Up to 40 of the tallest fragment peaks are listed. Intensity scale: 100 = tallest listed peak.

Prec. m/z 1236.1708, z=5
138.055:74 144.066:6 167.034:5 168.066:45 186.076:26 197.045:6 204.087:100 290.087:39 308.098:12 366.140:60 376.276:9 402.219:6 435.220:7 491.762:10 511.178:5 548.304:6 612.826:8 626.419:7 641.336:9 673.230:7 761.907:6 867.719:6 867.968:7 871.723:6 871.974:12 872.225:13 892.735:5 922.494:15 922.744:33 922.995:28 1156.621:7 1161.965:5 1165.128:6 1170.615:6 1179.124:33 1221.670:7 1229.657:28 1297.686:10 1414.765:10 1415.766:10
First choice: no peptide assigned

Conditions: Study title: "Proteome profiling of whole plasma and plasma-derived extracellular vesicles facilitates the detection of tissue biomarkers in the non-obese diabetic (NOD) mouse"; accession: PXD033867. The sample was prepared from Mus musculus. The sample: strain: NOD; fraction: HiRIEF fraction 01. Digest: trypsin. Tandem mass spectra were obtained on Q Exactive HF by means of HCD fragmentation.